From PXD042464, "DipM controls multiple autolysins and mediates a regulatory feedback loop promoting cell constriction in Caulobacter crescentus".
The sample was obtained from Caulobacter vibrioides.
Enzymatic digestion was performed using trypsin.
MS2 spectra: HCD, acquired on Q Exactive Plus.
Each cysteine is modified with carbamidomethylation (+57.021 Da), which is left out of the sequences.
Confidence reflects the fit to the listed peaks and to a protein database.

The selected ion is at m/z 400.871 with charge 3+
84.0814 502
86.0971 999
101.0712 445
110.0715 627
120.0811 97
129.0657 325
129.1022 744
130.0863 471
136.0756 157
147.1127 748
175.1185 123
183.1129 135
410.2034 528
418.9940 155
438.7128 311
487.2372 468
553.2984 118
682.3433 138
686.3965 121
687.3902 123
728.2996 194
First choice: GAVPGHEGSYVK (confidence 99%)
Mods: none; Molecular formula: C53H81N15O17; Organism: Caulobacter vibrioides; Order not shown by the fragments: G1-A2, G8-V11
Ion assignments:
Imm-K-NH3	84.08
a2	101.07
Imm-H	110.07
b2	129.07
y1-H2O	129.10
y1-NH3	130.09
Imm-Y	136.08
y1	147.11
y7^2+	410.20
y8^2+	438.71
y9^2+	487.24
y5	553.30
y6	682.34